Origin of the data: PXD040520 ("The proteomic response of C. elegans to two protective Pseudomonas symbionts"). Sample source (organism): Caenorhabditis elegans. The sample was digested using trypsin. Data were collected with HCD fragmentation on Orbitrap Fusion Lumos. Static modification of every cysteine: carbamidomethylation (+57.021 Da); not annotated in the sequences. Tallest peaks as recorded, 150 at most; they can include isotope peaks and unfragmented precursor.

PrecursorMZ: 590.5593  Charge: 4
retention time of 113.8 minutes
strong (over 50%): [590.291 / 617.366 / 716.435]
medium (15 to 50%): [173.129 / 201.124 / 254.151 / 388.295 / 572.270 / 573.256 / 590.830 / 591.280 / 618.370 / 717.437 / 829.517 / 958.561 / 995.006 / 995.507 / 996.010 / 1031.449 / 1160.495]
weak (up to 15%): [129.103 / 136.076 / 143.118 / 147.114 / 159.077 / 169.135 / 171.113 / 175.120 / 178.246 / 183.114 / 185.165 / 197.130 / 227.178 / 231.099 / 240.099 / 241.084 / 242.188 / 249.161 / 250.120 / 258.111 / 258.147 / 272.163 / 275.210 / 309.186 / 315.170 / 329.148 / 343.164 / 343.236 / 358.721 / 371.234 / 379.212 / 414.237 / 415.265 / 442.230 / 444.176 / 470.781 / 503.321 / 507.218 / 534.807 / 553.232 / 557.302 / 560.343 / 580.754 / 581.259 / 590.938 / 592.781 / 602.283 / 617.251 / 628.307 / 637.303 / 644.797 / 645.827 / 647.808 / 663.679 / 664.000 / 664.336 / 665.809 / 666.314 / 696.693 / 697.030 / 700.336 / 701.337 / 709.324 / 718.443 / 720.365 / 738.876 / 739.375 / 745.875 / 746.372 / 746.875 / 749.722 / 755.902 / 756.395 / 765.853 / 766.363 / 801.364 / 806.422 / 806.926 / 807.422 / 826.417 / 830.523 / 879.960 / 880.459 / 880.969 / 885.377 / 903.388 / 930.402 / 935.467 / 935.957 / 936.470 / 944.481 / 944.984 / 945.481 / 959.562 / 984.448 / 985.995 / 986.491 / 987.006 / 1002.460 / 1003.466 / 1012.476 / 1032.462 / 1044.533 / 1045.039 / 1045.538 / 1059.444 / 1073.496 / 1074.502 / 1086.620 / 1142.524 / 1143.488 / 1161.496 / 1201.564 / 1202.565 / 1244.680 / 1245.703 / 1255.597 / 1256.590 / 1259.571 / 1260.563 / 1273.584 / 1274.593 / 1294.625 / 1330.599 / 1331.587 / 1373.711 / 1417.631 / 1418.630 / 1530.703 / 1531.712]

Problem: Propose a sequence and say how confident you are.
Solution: LSAVTEFTHESAQEIVGGDLKK
P(correct): 99%

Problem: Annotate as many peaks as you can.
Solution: 129.103 = y1-H2O, 143.118 = int. AV-CO, 147.114 = y1, 159.077 = int. SA, 171.113 = int. AV, 173.129 = a2, 183.114 = b2-H2O, 201.124 = b2, 231.099 = int. TE, 240.099 = int. QE-H2O, 242.188 = int. LK, 254.151 = b3-H2O, 258.111 = int. QE, 258.147 = int. SAV, 272.163 = b3, 275.210 = y2, 309.186 = y6 2+, 329.148 = int. AQE, 343.164 = int. GGDL, 343.236 = a4, 358.721 = y7 2+, 371.234 = b4, 388.295 = y3, 414.237 = int. GDLK, 415.265 = y8 2+, 442.230 = int. AQEI, 470.781 = y9-H2O 2+, 503.321 = y4, 534.807 = y10-H2O 2+, 560.343 = y5, 592.781 = b11-H2O 2+, 617.366 = y6, 618.370 = y6 13C, 628.307 = b12-H2O 2+, 637.303 = b12 2+, 663.679 = y18 3+, 696.693 = y19 3+, 697.030 = y19 3+ 13C, 701.337 = b13 2+, 716.435 = y7, 717.437 = y7 13C, 718.443 = y7 13C2, 720.365 = y20 3+, 755.902 = y14 2+, 765.853 = b14 2+, 806.422 = y15 2+, 806.926 = y15 2+ 13C, 807.422 = y15 2+ 13C2, 829.517 = y8, 830.523 = y8 13C, 879.960 = y16 2+, 880.459 = y16 2+ 13C, 880.969 = y16 2+ 13C2, 935.467 = y17-H2O 2+, 935.957 = y17-NH3 2+, 944.481 = y17 2+, 944.984 = y17 2+ 13C, 945.481 = y17 2+ 13C2, 958.561 = y9, 959.562 = y9 13C, 985.995 = y18-H2O 2+, 986.491 = y18-H2O 2+ 13C, 995.006 = y18 2+, 995.507 = y18 2+ 13C, 996.010 = y18 2+ 13C2, 1044.533 = y19 2+, 1045.039 = y19 2+ 13C, 1045.538 = y19 2+ 13C2, 1086.620 = y10, 1202.565 = b11, 1244.680 = y12, 1255.597 = b12-H2O, 1256.590 = b12-H2O 13C, 1373.711 = y13, 1530.703 = b14, 1531.712 = b14 13C

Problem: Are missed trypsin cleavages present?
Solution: Uncut after K21; total 1.

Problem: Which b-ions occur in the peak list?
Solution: b2, b3, b4, b11, b12, b13 and b14.

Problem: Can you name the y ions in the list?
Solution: y1, y2, y3, y4, y5, y6, y7, y8, y9, y10, y12, y13, y14, y15, y16, y17, y18, y19 and y20.

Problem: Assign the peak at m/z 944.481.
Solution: The ion at m/z 944.481 is y17 2+, corresponding to the last 17 residues (EFTHESAQEIVGGDLKK), charge 2+.